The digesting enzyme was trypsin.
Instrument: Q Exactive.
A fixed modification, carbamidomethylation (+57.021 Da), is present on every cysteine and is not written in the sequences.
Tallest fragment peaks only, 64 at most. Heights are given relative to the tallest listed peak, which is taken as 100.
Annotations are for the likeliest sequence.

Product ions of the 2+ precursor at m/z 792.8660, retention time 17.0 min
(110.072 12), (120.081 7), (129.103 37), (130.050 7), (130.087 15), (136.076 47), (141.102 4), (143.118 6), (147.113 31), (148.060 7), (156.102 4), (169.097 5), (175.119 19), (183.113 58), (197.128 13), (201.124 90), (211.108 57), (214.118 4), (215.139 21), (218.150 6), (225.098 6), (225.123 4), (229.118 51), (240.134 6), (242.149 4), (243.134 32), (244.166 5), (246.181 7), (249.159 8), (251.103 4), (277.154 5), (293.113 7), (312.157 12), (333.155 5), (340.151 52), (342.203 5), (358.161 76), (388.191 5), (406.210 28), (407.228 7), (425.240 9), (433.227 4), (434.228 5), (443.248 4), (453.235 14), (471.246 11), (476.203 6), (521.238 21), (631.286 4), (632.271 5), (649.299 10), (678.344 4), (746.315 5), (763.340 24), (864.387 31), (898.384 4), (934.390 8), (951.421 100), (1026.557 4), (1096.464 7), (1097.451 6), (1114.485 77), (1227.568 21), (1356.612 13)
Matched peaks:
y8 951.421
a2 201.124
y9 1114.485
b3 358.161
b2-H2O 211.108
b3-H2O 340.151
b2 229.118
immonium Y 136.076
y1-H2O 129.103
internal-EL 243.134
y1 147.113
y7 864.387
y3 406.210
y6 763.340
y10 1227.568
internal-EL-CO 215.139
y4 521.238
y1-NH3 130.087
b4-H2O 453.235
y11 1356.612
b4 471.246
y5 649.299
internal-LY-CO 249.159
y8-NH3 934.390
y2 246.181
y9-H2O 1096.464
y9-NH3 1097.451
y5-NH3 632.271
internal-VEL 342.203
internal-LY 277.154
y6-NH3 746.315
internal-EL-H2O 225.123
a4 443.248
y5-H2O 631.286
internal-YS 251.103
Best match: EVELYSTNQDCVK
Chance of being right: 99%
Mods: only the fixed ones; Share of listed intensity explained: 79%; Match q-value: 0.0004; Observed mass: 1583.717 Da; Order taken from the database: E1-V2